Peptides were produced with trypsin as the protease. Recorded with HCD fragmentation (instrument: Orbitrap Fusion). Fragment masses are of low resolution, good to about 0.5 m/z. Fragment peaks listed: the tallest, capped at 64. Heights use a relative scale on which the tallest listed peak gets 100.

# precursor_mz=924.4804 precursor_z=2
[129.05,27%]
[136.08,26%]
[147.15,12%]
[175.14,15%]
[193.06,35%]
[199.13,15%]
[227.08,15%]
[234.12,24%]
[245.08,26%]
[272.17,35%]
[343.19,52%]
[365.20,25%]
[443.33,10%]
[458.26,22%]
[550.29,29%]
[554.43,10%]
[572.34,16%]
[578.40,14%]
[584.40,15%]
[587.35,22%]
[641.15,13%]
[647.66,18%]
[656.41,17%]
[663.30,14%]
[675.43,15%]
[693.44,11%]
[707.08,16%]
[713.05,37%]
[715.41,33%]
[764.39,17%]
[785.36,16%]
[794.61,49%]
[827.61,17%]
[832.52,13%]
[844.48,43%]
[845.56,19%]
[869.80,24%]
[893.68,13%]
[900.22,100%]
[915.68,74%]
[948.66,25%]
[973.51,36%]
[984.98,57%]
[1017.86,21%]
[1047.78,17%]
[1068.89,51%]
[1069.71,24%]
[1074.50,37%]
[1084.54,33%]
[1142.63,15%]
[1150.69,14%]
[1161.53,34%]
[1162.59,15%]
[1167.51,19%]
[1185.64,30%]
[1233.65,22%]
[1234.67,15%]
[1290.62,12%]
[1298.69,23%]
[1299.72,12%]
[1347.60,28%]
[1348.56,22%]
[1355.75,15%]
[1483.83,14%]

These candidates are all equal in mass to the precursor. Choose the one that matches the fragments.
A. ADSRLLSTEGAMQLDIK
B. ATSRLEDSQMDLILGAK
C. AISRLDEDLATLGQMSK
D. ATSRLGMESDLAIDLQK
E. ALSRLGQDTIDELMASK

Answer: C

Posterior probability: 0.99
Peak assignments: 129.05 is y1-H2O+; 147.15 is y1+; 234.12 is y2+; 272.17 is b3+; 365.20 is y3+; 550.29 is y5+; 656.41 is b6+; 663.30 is y6+; 764.39 is y7+; 785.36 is b7+; 832.52 is y15++; 915.68 is p-H2O++; 948.66 is y9+; 1084.54 is b10+; 1185.64 is b11+; 1290.62 is y12-NH3+; 1298.69 is b12+; 1299.72 is b12+ M+1; 1355.75 is b13+; 1483.83 is b14+